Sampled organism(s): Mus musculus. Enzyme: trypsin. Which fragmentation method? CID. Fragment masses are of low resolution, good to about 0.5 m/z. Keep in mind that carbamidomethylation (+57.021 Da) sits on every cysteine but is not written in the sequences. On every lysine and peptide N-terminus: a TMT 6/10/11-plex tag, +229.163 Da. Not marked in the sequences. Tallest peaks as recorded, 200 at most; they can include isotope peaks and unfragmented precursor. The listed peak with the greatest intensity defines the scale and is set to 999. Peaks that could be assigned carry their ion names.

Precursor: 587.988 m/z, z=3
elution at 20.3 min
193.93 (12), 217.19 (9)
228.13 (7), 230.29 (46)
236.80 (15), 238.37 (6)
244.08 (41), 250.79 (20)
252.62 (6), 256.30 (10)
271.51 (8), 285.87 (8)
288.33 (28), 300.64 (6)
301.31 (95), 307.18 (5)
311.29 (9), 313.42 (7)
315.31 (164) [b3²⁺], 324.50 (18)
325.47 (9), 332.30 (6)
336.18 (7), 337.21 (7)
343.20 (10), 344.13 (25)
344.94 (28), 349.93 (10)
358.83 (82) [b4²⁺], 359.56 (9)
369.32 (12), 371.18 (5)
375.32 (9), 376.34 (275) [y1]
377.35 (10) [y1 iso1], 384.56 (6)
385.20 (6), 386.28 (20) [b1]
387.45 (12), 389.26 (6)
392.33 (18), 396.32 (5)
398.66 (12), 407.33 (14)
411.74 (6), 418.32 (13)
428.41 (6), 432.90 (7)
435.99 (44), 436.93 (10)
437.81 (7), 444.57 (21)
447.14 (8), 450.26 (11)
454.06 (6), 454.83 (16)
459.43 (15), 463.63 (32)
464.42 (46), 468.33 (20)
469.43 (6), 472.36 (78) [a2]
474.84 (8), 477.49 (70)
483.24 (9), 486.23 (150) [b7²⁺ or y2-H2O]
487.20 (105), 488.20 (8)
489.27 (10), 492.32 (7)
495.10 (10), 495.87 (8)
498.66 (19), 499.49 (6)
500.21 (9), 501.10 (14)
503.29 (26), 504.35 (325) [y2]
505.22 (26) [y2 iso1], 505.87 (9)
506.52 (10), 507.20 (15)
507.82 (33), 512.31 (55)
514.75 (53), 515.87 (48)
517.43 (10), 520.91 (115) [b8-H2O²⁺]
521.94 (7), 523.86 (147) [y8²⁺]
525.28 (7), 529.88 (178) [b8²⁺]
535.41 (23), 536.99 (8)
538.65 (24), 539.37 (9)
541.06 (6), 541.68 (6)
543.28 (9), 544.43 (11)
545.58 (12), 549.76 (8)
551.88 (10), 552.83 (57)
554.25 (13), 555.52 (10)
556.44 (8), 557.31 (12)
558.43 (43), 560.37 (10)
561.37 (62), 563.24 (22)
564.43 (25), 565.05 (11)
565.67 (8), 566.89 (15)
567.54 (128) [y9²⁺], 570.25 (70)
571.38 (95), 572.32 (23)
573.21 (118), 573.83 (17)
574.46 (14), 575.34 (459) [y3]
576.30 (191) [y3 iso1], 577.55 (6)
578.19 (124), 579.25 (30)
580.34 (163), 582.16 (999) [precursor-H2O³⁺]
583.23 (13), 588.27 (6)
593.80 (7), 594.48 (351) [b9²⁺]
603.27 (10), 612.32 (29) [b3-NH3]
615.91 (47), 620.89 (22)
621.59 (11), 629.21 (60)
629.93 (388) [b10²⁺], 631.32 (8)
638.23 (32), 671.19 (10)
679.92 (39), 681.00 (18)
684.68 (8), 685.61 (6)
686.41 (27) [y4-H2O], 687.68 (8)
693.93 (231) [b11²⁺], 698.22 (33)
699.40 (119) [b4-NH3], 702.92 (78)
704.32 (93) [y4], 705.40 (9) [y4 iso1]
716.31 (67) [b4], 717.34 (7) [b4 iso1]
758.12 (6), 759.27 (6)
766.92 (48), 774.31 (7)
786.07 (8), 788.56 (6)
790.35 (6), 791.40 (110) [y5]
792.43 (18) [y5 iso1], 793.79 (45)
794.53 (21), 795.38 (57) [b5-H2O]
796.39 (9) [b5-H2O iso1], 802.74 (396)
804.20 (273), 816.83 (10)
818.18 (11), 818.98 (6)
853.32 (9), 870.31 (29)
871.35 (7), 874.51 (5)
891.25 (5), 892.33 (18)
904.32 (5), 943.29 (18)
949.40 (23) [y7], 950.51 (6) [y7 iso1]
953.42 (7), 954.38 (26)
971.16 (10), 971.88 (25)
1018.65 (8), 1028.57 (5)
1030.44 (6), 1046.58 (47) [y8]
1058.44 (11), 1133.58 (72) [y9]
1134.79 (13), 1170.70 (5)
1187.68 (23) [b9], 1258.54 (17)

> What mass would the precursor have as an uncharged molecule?
With 1.00728 as the proton mass, (m/z − 1.00728) × 3 = 1760.942 Da.

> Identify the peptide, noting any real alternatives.
RNESPGTSEAQK
Match confidence: 99%

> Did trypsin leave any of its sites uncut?
1; cleavage was missed after R1.

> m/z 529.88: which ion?
It is b8²⁺ at m/z 529.88: the first 8 residues (RNESPGTS), charge 2+.